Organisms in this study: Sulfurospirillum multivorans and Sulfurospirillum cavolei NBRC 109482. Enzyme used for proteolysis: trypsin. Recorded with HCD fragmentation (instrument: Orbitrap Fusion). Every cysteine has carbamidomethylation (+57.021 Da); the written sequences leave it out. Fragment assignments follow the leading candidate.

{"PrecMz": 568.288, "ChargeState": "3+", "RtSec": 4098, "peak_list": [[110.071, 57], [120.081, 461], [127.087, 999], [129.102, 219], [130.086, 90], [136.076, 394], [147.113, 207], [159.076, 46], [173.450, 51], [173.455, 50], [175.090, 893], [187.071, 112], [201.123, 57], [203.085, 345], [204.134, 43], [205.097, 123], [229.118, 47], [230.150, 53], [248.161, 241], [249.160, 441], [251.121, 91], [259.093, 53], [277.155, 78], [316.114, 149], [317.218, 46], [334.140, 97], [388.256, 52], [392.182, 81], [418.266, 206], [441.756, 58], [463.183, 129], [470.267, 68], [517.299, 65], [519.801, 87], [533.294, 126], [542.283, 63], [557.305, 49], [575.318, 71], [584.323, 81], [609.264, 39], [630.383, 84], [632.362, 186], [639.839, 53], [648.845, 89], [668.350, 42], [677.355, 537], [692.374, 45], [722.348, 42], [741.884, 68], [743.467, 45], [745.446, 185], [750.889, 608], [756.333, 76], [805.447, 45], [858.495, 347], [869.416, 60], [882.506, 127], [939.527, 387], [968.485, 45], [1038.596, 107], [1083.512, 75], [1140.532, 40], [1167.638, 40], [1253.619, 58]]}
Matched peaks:
| m/z | ion |
|---|---|
| 110.071 | imm(H) |
| 120.081 | imm(F) |
| 129.102 | y1-H2O |
| 130.086 | y1-NH3 |
| 147.113 | y1 |
| 159.076 | int(GE-CO) |
| 175.090 | a2 |
| 187.071 | int(GE) |
| 201.123 | y4-NH3^2+ |
| 203.085 | b2 |
| 205.097 | int(FG) |
| 229.118 | int(EV) |
| 230.150 | y2-H2O |
| 248.161 | y2 |
| 259.093 | int(EE) |
| 316.114 | int(GEE) |
| 334.140 | int(FGE) |
| 418.266 | y4 |
| 441.756 | y8^2+ |
| 463.183 | int(FGEE) |
| 470.267 | y9^2+ |
| 519.801 | y10^2+ |
| 533.294 | y5 |
| 575.318 | y11-H2O^2+ |
| 584.323 | y11^2+ |
| 632.362 | y6 |
| 639.839 | y12-H2O^2+ |
| 648.845 | y12^2+ |
| 668.350 | y13-H2O^2+ |
| 677.355 | y13^2+ |
| 741.884 | y14-H2O^2+ |
| 745.446 | y7 |
| 750.889 | y14^2+ |
| 882.506 | y8 |
| 939.527 | y9 |
| 1038.596 | y10 |
| 1167.638 | y11 |
Peptide: AMFGEEVGHLVDGLTK (99%)
Calculated mass: 1701.8396 Da
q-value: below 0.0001
Protein: Guanosine-3',5'-bis(Diphosphate) 3'-pyrophosphohydrolase (spoT, A0AA86AKH7)
Protein positions: 95-110
Taxon: Sulfurospirillum multivorans
Order not shown by the fragments: A1-M2, G13-L14